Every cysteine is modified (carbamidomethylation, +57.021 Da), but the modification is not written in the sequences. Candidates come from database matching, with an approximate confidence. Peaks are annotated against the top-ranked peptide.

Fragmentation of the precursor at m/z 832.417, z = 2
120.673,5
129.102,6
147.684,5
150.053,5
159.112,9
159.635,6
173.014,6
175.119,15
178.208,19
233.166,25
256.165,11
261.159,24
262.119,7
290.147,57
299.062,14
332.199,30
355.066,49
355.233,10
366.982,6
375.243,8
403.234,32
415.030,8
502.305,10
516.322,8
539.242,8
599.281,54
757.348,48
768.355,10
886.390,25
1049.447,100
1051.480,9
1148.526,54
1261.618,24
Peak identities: 175.119 is y1; 290.147 is y2; 599.281 is y5; 757.348 is y7; 886.390 is y8; 1049.447 is y9; 1148.526 is y10; 1261.618 is y11; 261.159 is b2; 332.199 is b3; 403.234 is b4; 516.322 is b5; 233.166 is a2; 375.243 is a4; 256.165 is internal-AAL; 355.233 is internal-AALV
Candidates, best first:
* IFAALVYEGTPPDDR (99%)
Mods: none
Chemical formula: C76H114N18O24
Intensity explained: 74%
Backbone bonds with an ion: 10 of 14
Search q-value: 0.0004
Species: Trichoplusia ni
Precursor neutral mass: 1662.819 Da
Residues whose order the peaks leave open: I1-F2, G9-T10, P11-D13

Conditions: Species in the dataset: Spodoptera frugiperda and Trichoplusia ni. Sample details: strain: High Five; material: cells; extract: tryptic peptides, high pH reversed-phase prefractionated; method: MaxQuant Andromeda peak list, HCD FTMS. Proteins were proteolysed with trypsin. Where isotope peaks gave a fragment's charge, it was converted to its singly charged m/z.